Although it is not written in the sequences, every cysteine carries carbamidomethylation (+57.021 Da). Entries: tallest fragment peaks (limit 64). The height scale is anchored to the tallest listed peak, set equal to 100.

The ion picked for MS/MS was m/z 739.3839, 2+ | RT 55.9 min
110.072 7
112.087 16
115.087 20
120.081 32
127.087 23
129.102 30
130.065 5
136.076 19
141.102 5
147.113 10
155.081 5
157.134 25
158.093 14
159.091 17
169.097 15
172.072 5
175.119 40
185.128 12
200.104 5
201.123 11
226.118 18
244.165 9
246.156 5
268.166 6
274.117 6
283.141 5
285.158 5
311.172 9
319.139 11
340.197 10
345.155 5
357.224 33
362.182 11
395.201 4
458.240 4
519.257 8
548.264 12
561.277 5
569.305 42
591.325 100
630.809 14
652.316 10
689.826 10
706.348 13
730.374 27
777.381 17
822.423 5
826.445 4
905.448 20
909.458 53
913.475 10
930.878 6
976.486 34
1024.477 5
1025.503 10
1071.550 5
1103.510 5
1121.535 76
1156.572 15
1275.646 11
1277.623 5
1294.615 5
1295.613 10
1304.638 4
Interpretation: LSRPDSGLSWGFR, 99%
PTMs: none | Molecular formula: C66H100N20O19 | Precursor mass error: +4.0 ppm | Share of listed intensity explained: 48% | Order not fixed by the main ion series: L1-S2, G7-L8, W10-G11
Explained peaks:
| m/z | ion |
|---|---|
| 112.087 | immonium R-NH3 |
| 120.081 | immonium F |
| 158.093 | y1-NH3 |
| 159.091 | immonium W |
| 175.119 | y1 |
| 201.123 | b2 |
| 274.117 | int. SW |
| 340.197 | b3-NH3 |
| 357.224 | b3 |
| 362.182 | y3-NH3 |
| 548.264 | y4-NH3 |
| 561.277 | y10++ |
| 569.305 | b5 |
| 630.809 | y11-NH3++ |
| 652.316 | y5 |
| 730.374 | prec-H2O++ |
| 822.423 | y7 |
| 826.445 | b8 |
| 909.458 | y8 |
| 913.475 | b9 |
| 1024.477 | y9 |
| 1103.510 | y10-H2O |
| 1121.535 | y10 |
| 1156.572 | b11 |
| 1277.623 | y11 |

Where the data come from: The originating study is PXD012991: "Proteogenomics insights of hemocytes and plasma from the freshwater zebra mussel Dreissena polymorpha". The sample comes from Dreissena polymorpha. Digestion protease: trypsin. Note that the instrument was Q Exactive.